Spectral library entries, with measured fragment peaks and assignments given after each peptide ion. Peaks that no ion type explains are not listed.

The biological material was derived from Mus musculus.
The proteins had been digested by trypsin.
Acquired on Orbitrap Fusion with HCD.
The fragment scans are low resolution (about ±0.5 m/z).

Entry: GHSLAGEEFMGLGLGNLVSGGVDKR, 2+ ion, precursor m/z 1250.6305
m/z: 1783.1, int: 11, id: b18
m/z: 1572.7, int: 13, id: y16
m/z: 1442.8, int: 18, id: y15 13C
m/z: 1441.9, int: 27, id: y15
m/z: 1384.8, int: 16, id: y14
m/z: 1271.7, int: 49, id: y13
m/z: 1241.9, int: 80, id: precursor-H2O++
m/z: 1229.7, int: 60, id: b12
m/z: 1153.7, int: 48, id: y23++
m/z: 1144.8, int: 22, id: y23-H2O++
m/z: 1110.5, int: 22, id: y22++
m/z: 1101.5, int: 30, id: y11
m/z: 1059.5, int: 40, id: b10
m/z: 1044.9, int: 24, id: y10 or y21-H2O++
m/z: 930.4, int: 16, id: y9
m/z: 928.5, int: 35, id: b9
m/z: 818.4, int: 20, id: y8 13C
m/z: 817.5, int: 31, id: y8
m/z: 782.3, int: 12, id: b8 13C
m/z: 781.4, int: 27, id: b8
m/z: 719.3, int: 11, id: y7 13C
m/z: 718.4, int: 26, id: y7
m/z: 652.4, int: 17, id: b7
m/z: 631.5, int: 12, id: y6
m/z: 615.4, int: 15, id: b12++
m/z: 574.4, int: 17, id: y5
m/z: 466.2, int: 32, id: b5
m/z: 395.2, int: 17, id: b4
m/z: 377.2, int: 18, id: b4-H2O
m/z: 303.2, int: 100, id: y2
m/z: 282.0, int: 22, id: b3
m/z: 195.1, int: 33, id: b2
m/z: 175.2, int: 34, id: y1
Posterior probability: 99%